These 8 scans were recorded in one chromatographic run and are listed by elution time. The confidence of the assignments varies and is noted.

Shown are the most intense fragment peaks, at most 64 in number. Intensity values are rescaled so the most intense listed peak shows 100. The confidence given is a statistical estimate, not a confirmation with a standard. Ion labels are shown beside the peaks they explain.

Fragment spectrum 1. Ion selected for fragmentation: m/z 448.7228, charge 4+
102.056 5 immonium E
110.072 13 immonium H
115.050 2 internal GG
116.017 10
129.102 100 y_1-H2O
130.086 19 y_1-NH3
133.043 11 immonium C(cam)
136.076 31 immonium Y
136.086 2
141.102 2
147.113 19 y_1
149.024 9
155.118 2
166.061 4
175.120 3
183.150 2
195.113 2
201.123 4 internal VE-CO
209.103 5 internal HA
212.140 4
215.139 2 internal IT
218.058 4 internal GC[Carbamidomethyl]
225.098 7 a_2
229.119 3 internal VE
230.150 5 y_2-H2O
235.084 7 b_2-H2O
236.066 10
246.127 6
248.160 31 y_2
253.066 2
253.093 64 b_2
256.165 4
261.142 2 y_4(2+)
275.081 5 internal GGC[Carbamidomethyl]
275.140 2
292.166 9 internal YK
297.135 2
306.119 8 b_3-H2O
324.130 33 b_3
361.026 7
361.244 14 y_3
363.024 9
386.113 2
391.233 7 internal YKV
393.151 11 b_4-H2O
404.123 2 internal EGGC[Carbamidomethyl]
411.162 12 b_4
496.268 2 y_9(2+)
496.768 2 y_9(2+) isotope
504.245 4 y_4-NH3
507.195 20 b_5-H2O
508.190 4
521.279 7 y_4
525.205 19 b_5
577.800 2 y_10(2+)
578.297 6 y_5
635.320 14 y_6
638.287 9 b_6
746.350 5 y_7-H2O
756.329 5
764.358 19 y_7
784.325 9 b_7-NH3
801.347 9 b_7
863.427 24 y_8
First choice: DHASNIYKVEGGC[Carbamidomethyl]ITK (prob. 0.99)
Formula: C76H122N22O26S
Error: -0.0 ppm

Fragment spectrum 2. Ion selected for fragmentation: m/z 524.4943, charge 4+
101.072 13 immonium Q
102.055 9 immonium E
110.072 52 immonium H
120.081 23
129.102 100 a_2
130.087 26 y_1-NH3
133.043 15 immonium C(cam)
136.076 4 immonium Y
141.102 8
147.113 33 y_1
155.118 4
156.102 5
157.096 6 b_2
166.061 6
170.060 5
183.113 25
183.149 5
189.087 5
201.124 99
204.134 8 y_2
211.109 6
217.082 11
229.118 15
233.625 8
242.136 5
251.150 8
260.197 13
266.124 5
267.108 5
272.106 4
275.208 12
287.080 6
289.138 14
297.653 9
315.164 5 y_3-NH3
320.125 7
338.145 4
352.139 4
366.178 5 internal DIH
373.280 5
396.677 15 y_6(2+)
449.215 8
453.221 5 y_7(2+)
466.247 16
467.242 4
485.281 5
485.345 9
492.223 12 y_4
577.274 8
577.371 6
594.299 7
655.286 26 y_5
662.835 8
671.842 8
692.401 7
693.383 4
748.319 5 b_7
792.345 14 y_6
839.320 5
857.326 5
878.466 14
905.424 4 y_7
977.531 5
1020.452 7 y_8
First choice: VGSC[Carbamidomethyl]KSEVEVDIHYC[Carbamidomethyl]QGK (prob. 0.99)
Formula: C87H139N25O31S2
Error: -1.4 ppm

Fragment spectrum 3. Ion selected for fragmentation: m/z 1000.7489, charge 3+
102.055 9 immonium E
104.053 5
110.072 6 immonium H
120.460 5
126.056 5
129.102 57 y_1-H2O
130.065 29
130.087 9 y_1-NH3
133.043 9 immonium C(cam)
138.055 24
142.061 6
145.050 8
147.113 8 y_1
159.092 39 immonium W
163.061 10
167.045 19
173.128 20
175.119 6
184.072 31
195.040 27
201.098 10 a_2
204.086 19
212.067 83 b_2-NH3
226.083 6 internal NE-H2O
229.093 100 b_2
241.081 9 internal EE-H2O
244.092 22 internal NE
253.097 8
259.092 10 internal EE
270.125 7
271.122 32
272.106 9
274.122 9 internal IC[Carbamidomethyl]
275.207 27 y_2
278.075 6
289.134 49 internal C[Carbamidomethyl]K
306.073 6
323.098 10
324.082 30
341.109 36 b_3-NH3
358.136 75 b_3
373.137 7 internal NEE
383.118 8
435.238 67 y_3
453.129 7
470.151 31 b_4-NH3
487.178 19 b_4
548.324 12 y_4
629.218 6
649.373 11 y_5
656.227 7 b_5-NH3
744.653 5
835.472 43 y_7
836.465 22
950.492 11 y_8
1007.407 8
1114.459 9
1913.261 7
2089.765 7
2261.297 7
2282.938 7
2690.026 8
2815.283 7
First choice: NNEEWTVDSC[Carbamidomethyl]TEC[Carbamidomethyl]HC[Carbamidomethyl]QN[Deamidated]SVTIC[Carbamidomethyl]KK (prob. 0.85)
Formula: C119H186N36O47S4
Error: +3.2 ppm

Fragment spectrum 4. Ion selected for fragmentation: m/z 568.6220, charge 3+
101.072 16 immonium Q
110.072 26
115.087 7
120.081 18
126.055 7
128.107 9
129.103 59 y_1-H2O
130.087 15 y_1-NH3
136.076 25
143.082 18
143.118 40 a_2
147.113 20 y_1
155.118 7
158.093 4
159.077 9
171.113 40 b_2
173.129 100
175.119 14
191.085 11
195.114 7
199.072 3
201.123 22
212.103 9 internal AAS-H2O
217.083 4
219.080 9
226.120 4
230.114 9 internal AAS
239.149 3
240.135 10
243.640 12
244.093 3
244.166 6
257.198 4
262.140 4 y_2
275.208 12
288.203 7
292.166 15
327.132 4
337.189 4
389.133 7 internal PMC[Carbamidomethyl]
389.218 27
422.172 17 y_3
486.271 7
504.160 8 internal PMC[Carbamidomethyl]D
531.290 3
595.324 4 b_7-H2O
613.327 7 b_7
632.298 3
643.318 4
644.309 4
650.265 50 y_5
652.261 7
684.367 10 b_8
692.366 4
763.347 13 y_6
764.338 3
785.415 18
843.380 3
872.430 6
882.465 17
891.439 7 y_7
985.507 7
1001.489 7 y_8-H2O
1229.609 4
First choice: VAASIGNAQKLPMC[Carbamidomethyl]DK isolated at M+1 (prob. 0.70) / VAASIGNAQ[Deamidated]KLPMC[Carbamidomethyl]DK (prob. 0.10) / VAASIGN[Deamidated]AQKLPMC[Carbamidomethyl]DK (prob. 0.05)
Probable second peptide in the scan: AAPPPPPPPPPLESSPR, 3+, precursor 568.64. Ions: b_2 143.082; y_1 175.119; b_3 240.135; b_4 337.189; b_6 531.290; y_7 785.415; y_8 882.465

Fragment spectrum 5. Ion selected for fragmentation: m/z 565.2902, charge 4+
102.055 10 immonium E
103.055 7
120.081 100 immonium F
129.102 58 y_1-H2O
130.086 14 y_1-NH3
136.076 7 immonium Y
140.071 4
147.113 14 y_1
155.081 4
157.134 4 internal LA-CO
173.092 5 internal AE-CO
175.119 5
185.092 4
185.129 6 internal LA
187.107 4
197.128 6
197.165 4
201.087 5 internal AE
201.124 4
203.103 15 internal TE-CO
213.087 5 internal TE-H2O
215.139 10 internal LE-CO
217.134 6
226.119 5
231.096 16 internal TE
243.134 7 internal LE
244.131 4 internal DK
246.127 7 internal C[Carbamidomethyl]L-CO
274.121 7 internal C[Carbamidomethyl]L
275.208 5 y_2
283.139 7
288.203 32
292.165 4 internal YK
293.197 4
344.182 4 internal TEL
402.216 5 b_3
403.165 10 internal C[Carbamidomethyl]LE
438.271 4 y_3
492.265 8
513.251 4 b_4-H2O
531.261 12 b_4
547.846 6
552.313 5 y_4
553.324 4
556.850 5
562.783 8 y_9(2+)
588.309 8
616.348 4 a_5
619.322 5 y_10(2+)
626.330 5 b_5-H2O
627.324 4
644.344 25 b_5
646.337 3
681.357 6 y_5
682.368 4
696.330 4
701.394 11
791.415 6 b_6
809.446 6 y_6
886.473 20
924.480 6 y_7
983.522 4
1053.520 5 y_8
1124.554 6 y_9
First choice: KC[Carbamidomethyl]LELFTELAEDKENYKK (prob. 0.99)
Formula: C100H160N24O33S
Error: +0.7 ppm

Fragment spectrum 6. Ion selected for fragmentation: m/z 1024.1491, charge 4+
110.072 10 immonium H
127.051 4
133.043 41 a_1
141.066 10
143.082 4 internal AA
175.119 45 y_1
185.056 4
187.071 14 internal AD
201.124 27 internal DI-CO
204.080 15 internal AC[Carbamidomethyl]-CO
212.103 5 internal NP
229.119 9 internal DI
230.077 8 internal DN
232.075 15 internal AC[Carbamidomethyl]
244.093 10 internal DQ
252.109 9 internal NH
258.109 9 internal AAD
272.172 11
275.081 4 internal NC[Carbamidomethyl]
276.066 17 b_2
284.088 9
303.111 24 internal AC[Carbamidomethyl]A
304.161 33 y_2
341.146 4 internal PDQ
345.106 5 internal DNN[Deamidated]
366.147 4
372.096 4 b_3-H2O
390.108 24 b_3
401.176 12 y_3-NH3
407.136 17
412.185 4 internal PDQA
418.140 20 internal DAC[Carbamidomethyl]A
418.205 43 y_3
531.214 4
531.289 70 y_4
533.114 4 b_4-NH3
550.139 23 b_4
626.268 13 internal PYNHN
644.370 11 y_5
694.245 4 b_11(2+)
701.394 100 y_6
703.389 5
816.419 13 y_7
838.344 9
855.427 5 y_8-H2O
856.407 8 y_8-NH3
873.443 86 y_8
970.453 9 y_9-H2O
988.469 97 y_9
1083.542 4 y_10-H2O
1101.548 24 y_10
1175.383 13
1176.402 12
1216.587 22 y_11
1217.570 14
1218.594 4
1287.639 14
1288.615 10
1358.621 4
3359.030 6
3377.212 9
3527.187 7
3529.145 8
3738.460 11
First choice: C[Carbamidomethyl]DNC[Carbamidomethyl]PYNHNPDQADTDNN[Deamidated]GEGDAC[Carbamidomethyl]AADIDGDGILNER (prob. 0.65) / C[Carbamidomethyl]DNC[Carbamidomethyl]PYNHNPDQADTDN[Deamidated]NGEGDAC[Carbamidomethyl]AADIDGDGILNER (prob. 0.15) / C[Carbamidomethyl]DNC[Carbamidomethyl]PYNHNPDQ[Deamidated]ADTDNNGEGDAC[Carbamidomethyl]AADIDGDGILNER (prob. 0.05)
The peaks do not settle the modification site.

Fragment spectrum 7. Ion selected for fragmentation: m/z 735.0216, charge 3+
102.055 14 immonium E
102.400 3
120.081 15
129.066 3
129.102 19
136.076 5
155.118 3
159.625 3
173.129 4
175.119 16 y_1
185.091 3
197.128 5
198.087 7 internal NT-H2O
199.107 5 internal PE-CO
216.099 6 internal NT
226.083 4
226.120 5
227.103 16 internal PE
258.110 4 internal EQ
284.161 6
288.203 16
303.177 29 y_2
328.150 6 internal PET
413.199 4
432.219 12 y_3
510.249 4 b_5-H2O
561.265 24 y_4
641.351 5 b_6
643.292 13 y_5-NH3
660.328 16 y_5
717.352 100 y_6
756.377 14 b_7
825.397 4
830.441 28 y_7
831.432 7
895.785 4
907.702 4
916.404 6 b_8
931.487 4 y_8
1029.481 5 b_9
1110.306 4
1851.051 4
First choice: IPETSLDC[Carbamidomethyl]LENTLGVEEQR (prob. 0.99)
Formula: C91H151N25O36S
Error: -2.0 ppm

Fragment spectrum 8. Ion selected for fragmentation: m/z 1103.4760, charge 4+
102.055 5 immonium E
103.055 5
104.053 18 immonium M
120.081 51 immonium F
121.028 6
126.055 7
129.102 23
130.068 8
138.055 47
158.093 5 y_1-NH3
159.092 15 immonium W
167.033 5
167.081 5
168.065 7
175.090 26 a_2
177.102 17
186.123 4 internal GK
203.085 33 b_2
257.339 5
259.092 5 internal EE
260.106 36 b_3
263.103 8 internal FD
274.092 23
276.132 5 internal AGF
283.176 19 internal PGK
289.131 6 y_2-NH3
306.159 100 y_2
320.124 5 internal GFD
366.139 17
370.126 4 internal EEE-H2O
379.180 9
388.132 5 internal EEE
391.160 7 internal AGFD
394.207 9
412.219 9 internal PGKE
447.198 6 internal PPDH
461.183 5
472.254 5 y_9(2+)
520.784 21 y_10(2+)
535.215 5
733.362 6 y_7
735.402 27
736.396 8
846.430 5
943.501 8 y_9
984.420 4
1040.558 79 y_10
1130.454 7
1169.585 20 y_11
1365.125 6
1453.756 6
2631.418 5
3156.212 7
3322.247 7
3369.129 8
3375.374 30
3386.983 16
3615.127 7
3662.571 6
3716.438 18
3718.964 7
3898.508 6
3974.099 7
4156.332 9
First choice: MAGFDGSAWDEEEEEPPDHQYYNDFPGKEPPLGGVVDMR (prob. 0.60)

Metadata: The sample analysed here came from Homo sapiens. Recorded for this sample: strain: HUVEC (primary human umbilical vein endothelial cells); material: endothelial cells; extract: cytoplasmic protein fraction; treatment: untreated control; method: Q Exactive, data-dependent acquisition, label-free. The sample was digested using trypsin. Precursor fragmentation: HCD.